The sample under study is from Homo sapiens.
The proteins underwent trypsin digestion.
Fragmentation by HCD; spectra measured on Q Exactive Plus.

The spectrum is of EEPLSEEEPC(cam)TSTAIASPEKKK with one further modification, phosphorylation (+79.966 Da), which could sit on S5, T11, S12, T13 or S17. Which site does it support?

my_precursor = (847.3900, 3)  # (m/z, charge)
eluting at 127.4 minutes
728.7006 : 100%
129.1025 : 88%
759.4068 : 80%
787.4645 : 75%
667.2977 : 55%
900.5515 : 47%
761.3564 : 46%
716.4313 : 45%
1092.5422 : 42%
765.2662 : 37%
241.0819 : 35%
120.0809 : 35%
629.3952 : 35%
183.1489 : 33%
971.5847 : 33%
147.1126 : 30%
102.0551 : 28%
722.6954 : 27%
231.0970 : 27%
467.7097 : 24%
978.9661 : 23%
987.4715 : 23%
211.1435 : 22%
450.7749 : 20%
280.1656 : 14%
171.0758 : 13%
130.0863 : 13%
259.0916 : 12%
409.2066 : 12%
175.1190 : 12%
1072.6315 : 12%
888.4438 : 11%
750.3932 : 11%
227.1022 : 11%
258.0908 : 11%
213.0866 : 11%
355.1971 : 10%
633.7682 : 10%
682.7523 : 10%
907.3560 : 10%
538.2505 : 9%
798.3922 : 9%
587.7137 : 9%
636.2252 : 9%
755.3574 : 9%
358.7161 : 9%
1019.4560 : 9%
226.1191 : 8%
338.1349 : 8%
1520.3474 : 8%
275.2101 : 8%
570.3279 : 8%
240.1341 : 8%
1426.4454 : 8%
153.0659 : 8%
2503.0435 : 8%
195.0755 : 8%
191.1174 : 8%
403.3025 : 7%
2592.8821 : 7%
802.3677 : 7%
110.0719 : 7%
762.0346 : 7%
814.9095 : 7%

Assigned site S5: EEPLS(ph)EEEPC(cam)TSTAIASPEKKK. S5 fits y14++ at 759.4068, b6 at 765.2662 and y16++ at 888.4438; the alternative, T11, fails to. y14++ at 759.4068, b6 at 765.2662 and y16++ at 888.4438 will fit S5 but will not fit S12. The fragment evidence, y14++ at 759.4068, b6 at 765.2662 and y10 at 1072.6315, agrees with S5 but not with T13.

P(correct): 0.98
Fragment annotation: 129.1025 [y1-H2O] | 759.4068 [y14++] | 787.4645 [y7] | 667.2977 [b6-H3PO4] | 900.5515 [y8] | 761.3564 [y20+++] | 716.4313 [y6] | 1092.5422 [y20-H3PO4++] | 765.2662 [b6] | 241.0819 [b2-H2O] | 629.3952 [y5] | 183.1489 [int. PL-CO] | 971.5847 [y9] | 147.1126 [y1] | 102.0551 [a1] | 231.0970 [a2] | 987.4715 [y18-H3PO4++] | 211.1435 [int. PL] | 450.7749 [y8++] | 130.0863 [y1-NH3] | 259.0916 [b2] | 1072.6315 [y10] | 888.4438 [y16++] | 750.3932 [y14-H2O++] | 227.1022 [int. EP] | 258.0908 [int. PC(cam)] | 355.1971 [int. PEK] | 538.2505 [b5-H3PO4] | 636.2252 [b5] | 358.7161 [y6++] | 338.1349 [b3-H2O] | 275.2101 [y2] | 403.3025 [y3] | 814.9095 [y15-H2O++]